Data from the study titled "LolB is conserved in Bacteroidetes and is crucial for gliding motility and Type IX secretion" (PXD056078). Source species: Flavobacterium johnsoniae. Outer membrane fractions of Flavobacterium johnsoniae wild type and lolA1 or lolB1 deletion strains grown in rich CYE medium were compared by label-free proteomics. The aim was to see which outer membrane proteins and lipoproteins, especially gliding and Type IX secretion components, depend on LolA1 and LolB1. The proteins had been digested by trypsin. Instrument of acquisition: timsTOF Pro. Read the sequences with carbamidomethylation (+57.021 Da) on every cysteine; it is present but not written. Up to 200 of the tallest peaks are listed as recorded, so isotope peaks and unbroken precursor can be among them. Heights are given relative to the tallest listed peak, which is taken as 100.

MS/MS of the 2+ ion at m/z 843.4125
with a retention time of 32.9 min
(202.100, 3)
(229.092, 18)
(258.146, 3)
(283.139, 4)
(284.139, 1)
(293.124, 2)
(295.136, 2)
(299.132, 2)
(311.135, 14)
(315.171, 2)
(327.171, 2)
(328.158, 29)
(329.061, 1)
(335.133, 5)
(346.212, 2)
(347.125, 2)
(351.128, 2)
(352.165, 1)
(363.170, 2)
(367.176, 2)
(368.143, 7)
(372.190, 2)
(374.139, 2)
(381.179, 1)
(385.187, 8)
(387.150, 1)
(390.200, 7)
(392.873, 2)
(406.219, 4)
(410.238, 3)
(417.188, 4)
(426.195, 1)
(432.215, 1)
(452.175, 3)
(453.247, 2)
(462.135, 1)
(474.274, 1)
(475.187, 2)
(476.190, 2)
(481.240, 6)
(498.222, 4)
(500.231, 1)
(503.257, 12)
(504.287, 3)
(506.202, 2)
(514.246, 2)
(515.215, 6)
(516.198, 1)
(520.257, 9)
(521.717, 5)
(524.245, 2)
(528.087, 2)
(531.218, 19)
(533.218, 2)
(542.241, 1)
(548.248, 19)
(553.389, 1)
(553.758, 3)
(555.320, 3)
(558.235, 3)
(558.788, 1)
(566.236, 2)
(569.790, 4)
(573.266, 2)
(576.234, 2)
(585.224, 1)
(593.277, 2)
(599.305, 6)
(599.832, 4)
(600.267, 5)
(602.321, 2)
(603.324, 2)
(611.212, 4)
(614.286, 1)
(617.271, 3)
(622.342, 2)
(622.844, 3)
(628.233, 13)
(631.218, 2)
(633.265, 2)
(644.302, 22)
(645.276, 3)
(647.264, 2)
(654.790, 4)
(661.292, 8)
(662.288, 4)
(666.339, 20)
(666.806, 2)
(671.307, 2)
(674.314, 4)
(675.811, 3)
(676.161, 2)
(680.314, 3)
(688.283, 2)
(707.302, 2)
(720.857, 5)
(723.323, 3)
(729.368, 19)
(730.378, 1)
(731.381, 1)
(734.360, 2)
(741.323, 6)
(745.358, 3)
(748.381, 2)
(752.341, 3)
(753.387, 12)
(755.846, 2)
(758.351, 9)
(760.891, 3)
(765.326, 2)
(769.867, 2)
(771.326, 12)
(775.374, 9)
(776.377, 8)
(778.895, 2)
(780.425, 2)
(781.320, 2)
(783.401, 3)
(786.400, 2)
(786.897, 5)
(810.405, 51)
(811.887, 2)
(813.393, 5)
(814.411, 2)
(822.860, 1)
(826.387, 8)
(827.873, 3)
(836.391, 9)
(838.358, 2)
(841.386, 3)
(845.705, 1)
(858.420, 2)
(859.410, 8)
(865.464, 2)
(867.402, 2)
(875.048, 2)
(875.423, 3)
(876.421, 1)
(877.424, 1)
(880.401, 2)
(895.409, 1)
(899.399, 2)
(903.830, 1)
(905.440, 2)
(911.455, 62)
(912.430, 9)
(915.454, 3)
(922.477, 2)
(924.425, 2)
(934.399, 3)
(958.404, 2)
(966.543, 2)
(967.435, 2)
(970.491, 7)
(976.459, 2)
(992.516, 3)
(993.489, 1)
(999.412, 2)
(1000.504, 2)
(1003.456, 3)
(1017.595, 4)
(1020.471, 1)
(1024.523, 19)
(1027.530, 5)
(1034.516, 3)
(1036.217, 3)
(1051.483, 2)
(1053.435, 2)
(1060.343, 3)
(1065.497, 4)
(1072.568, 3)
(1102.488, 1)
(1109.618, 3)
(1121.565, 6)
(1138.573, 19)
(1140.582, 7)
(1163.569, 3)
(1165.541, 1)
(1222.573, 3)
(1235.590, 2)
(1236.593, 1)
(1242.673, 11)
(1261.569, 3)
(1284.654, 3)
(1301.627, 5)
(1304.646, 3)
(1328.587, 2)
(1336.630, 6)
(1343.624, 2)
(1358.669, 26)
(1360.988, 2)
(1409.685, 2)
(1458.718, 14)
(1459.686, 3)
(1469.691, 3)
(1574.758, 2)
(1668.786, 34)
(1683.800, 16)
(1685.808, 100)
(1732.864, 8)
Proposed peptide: NNVGYNLTGSYLNEK (confidence 0.99)
Formula: C73H112N20O26 | Monoisotopic mass: 1684.8057 Da | Precursor mass error: +2.8 ppm | Explained intensity: 48% | Bonds covered: 11 of 14 | Protein's organism: Flavobacterium johnsoniae | Neutral mass: 1684.810 Da | Peptide ends: one end was not made by the enzyme | Order not fixed by the main ion series: Y11-L12, N13-K15
Annotation: 229.092 is b2, 258.146 is y2-H2O, 311.135 is b3-NH3, 328.158 is b3, 335.133 is int. GYN, 367.176 is b4-H2O, 372.190 is y3-H2O, 385.187 is b4, 390.200 is y3, 531.218 is b5-NH3, 548.248 is b5, 569.790 is y10²⁺, 645.276 is b6-NH3, 666.339 is y5, 671.307 is y12-NH3²⁺, 720.857 is y13-NH3²⁺, 729.368 is y13²⁺, 753.387 is y6, 758.351 is b7-NH3, 775.374 is b7, 776.377 is b7 M+1, 786.400 is y14²⁺, 810.405 is y7, 858.420 is b8-H2O, 859.410 is b8-NH3, 911.455 is y8, 1003.456 is b10-NH3, 1020.471 is b10, 1024.523 is y9, 1121.565 is y10-NH3, 1138.573 is y10, 1165.541 is b11-H2O, 1301.627 is y11, 1358.669 is y12, 1685.808 is prec